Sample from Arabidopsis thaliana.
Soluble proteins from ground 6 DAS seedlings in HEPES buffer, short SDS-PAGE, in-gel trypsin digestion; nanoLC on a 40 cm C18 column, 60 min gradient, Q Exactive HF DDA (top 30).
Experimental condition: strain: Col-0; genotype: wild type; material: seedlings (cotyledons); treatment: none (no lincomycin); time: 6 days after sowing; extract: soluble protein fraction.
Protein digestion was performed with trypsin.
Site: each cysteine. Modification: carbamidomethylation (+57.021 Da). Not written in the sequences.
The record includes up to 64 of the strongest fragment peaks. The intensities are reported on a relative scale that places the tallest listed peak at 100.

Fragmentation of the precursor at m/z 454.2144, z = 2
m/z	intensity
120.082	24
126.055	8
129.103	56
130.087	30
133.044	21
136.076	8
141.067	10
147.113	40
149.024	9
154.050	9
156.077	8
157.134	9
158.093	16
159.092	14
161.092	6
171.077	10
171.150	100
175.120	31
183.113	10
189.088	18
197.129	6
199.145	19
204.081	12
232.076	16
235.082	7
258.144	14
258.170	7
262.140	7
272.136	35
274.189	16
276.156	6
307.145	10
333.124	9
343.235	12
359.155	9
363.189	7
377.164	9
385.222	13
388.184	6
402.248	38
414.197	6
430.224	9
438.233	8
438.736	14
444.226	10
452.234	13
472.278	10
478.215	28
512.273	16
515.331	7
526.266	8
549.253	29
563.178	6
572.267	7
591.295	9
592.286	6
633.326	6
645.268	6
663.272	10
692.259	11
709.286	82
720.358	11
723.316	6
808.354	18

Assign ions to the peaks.
y1 +K: 147.113
y2 +D: 262.140
y3 +S[+27.9949]: 377.164
y4 +T: 478.215
y5 +A: 549.253
y6 +C: 709.286
y7 +V: 808.354
b2 +VV: 199.145
y1-H2O: 129.103
y1-NH3: 130.087
y3-H2O: 359.155
y6-NH3: 692.259
a2: 171.150
int CAT: 333.124
imm(C(cam)): 133.044

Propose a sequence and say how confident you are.
VVCATS[+27.9949]DK (85%)